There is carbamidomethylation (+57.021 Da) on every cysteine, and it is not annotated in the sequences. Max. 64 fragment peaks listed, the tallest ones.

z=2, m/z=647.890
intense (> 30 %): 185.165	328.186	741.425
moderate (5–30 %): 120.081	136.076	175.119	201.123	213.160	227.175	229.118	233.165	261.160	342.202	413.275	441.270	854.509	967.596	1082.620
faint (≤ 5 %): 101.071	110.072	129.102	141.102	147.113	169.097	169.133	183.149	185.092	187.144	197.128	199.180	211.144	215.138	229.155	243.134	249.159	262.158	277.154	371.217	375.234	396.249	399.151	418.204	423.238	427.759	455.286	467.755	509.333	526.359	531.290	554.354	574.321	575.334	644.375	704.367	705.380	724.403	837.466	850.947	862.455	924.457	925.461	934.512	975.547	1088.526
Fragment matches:
175.119,y1
418.204,y3
531.290,y4
644.375,y5
741.425,y6
371.217,y6²⁺
854.509,y7
427.759,y7²⁺
967.596,y8
1082.620,y9
213.160,b2
328.186,b3
441.270,b4
554.354,b5
724.403,y6-NH3
185.165,a2
413.275,a4
526.359,a5
183.149,int IP-CO
199.180,int II-CO
201.123,int DI-CO
211.144,int IP
227.175,int II
229.118,int DI
342.202,int DII
Putative IDs:
- LVDIIPLLNER (0.99)
Chemical formula: C59H103N15O17 | Calculated monoisotopic mass: 1293.7656 Da | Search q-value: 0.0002 | Species: Psylliodes chrysocephalus | Observed mass: 1293.765 Da | Residues whose order the peaks leave open: L1-V2, N9-E10

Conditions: The sample derives from Psylliodes chrysocephalus. Peptides were produced with trypsin as the protease. Run on Q Exactive, fragmented with HCD.